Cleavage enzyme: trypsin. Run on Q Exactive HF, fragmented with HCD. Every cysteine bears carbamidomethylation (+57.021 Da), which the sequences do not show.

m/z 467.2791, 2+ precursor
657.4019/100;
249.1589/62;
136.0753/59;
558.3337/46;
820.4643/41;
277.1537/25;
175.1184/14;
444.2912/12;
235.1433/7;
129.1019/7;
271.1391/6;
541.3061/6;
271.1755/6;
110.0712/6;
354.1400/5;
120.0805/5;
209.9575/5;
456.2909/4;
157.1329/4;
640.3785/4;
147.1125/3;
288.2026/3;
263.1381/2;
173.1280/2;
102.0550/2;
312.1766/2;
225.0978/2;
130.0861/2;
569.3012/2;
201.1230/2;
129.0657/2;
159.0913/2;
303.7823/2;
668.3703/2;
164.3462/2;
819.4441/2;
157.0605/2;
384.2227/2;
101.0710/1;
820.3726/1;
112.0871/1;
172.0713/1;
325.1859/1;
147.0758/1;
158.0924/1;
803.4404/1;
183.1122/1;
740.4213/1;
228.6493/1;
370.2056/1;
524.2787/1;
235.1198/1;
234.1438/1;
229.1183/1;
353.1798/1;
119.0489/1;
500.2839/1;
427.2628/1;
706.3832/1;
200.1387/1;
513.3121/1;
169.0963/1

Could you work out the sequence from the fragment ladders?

The 2+ precursor ion, m/z 467.2791, has neutral mass 932.544 Da.

y-ion series, C-terminus onward, starting at 19.018 (water plus a proton):
y1 175.1184: +156.1006 = R
y2 288.2026: +113.0842 = L/I
y 444.2912: +156.0886 = a gap that may be R, or G + V (this step gives no order)
y 558.3337: +114.0425 = N
y 657.4019: +99.0682 = V
y 820.4643: +163.0624 = Y
The whole peptide (MH+) lies 113.09 above the last y ion, matching L/I

That gives LYVN<gap 156.0886>LR; these steps do not settle the rest. Leu and Ile weigh the same, so both are written L.

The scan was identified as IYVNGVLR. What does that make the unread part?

156.0886 Da is GV, whose residues add up to 156.090.
Its calculated mass is 932.544 Da, and the precursor gives 932.544.

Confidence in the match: near certain
Peaks accounted for: 657.4019 [y6]; 249.1589 [a2]; 136.0753 [Imm-Y]; 558.3337 [y5]; 820.4643 [y7]; 277.1537 [b2]; 175.1184 [y1]; 444.2912 [y4]; 235.1433 [internal YV-CO]; 271.1391 [internal VNG]; 541.3061 [y5-NH3]; 271.1755 [y2-NH3]; 640.3785 [y6-NH3]; 288.2026 [y2]; 263.1381 [internal YV]; 384.2227 [internal NGVL]; 112.0871 [Imm-R-NH3]; 172.0713 [internal NG]; 158.0924 [y1-NH3]; 803.4404 [y7-NH3]; 370.2056 [internal VNGV]; 427.2628 [y4-NH3]